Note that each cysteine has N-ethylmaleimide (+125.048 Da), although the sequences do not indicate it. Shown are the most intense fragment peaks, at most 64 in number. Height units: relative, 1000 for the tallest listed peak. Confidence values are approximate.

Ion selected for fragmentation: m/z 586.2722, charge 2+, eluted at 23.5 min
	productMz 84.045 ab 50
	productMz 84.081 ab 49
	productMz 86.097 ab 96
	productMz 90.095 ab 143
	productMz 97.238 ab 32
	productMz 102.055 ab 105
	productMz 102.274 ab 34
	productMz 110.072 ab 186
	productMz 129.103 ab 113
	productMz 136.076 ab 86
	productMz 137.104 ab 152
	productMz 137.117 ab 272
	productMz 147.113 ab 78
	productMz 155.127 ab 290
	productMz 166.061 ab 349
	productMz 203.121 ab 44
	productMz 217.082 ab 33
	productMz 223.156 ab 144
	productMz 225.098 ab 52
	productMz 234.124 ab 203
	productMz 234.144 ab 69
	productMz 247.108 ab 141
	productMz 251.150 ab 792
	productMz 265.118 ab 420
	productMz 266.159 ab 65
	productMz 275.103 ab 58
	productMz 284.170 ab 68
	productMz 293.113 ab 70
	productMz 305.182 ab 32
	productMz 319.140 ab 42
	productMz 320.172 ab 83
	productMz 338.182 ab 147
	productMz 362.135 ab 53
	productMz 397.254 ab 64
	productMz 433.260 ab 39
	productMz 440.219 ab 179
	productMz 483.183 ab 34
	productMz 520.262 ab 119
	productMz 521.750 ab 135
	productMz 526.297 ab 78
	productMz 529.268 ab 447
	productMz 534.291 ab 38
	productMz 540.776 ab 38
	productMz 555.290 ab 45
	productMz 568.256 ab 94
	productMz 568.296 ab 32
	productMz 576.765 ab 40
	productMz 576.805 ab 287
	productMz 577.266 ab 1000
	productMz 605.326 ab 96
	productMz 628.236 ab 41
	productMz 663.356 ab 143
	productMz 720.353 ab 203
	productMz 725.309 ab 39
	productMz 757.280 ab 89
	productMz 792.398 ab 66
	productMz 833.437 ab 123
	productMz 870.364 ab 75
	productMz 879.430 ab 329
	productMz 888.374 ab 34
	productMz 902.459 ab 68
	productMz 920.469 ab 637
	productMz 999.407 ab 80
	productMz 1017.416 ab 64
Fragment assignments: 155.13: y1; 284.17: y2; 397.25: y3; 526.30: y4; 663.36: y5; 792.40: y6; 879.43: y7; 440.22: y7++; 521.75: y8++; 293.11: b2; 888.37: b7; 1017.42: b8; 137.12: y1-H2O; 266.16: y2-H2O; 275.10: b2-H2O; 362.14: b3-H2O; 628.24: b5-H2O; 757.28: b6-H2O; 870.36: b7-H2O; 999.41: b8-H2O; 102.06: a1; 265.12: a2; 577.27: p-H2O++; 217.08: int SE; 483.18: int SEHE; 84.05: imm E-H2O; 86.10: imm L/I; 110.07: imm H; 136.08: imm Y
Peptide: EYSEHELEK(+8) (secure, 99%)
Modifications: a heavy SILAC label on K9; Formula: C44[13C]6H74N10[15N]2O20; Precursor mass error: +1.2 ppm; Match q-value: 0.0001; Source protein: Glutamate dehydrogenase, mitochondrial (Gdh, P54385); Location: 183-191; Species: Drosophila melanogaster; Measured neutral mass: 1170.530 Da

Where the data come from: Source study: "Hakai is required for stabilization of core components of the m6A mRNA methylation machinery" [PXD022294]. Organism of origin: Drosophila melanogaster. Protease used: trypsin. The instrument in this experiment was Q Exactive Plus; ions were fragmented by HCD.